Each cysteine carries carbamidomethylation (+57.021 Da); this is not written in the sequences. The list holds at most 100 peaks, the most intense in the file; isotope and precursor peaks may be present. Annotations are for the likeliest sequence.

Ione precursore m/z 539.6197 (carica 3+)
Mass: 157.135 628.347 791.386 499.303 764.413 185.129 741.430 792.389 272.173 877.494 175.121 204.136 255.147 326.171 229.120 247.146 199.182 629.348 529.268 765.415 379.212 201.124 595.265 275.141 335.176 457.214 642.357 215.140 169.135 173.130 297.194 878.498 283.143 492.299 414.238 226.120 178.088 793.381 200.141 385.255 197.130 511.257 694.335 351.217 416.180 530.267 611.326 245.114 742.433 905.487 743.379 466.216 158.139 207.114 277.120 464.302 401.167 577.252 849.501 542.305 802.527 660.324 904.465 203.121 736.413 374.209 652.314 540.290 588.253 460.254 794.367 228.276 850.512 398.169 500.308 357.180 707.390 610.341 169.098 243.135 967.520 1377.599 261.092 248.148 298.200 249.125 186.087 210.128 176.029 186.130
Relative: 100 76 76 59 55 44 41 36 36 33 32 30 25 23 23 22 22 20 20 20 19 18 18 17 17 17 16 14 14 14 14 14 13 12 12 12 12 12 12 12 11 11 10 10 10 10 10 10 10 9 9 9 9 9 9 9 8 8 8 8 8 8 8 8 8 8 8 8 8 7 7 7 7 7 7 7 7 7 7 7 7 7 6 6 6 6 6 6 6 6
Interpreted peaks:
ion	m/z
a2	157.135
a2 iso1	158.139
b2	185.129
y2	204.136
internal PVE	326.171
y3	335.176
internal IDGD	401.167
internal GDKI	414.238
internal DGDK	416.180
internal PVEM	457.214
y4	466.216
y5-18	577.252
internal PVEMM	588.253
y5	595.265
y12^2+	660.324
y6	694.335
y14-18^2+	764.413
y7	791.386
y7 iso1	792.389
y8	904.465
Best match: ALIDGDKIPVEMMGK - high
Formula: C70H121N17O22S2
Matched intensity: 34%
Bond coverage: 9 of 14
From protein: Choline/carnitine acyltransferase domain-containing protein (A0A8R2ASD8)
Protein positions: 238-252
Protein's organism: Bombyx mori
Measured neutral mass: 1615.837 Da
Stretches of unproven order: A1-L2, D4-K7, G14-K15

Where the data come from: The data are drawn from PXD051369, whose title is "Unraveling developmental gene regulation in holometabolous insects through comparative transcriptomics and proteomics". Species: Bombyx mori. Sample conditions: material: whole animal; time: egg, freshly laid (white); stage: egg. Digest: trypsin. Instrument = Orbitrap Exploris 480; fragmentation = HCD.